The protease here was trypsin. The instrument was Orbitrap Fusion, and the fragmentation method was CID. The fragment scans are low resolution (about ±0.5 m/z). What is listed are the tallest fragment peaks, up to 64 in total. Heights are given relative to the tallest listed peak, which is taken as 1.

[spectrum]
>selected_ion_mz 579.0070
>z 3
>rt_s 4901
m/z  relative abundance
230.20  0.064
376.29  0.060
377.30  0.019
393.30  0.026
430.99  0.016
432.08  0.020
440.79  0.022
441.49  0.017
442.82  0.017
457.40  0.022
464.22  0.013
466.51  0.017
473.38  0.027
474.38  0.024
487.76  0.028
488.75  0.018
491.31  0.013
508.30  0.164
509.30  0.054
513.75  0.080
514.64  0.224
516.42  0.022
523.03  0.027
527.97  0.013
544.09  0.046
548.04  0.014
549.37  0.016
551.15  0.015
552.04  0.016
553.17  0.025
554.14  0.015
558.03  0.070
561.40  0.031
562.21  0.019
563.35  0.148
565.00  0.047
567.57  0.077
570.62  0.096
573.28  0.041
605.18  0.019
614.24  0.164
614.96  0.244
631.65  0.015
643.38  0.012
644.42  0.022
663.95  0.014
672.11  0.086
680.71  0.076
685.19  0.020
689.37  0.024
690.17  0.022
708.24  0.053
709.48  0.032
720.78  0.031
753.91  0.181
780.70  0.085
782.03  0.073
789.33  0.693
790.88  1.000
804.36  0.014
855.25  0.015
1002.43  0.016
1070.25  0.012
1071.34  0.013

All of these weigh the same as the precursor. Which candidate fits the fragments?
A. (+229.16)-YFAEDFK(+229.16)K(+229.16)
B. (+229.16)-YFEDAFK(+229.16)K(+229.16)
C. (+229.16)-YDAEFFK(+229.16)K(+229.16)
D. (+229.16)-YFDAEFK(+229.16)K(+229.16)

C ((+229.16)-YDAEFFK(+229.16)K(+229.16)). Matches (b and y ions) = 7 for A, 7 for B, 11 for C and 7 for D.

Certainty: 0.99
Assigned peaks: 376.29: y1, 377.30: y1+i, 393.30: b1, 440.79: y3^2, 508.30: b2, 509.30: b2+i, 514.64: y4^2, 561.40: b3-18, 573.28: p-18^3, 614.24: y6^2, 672.11: y7^2, 680.71: b7^2, 708.24: b4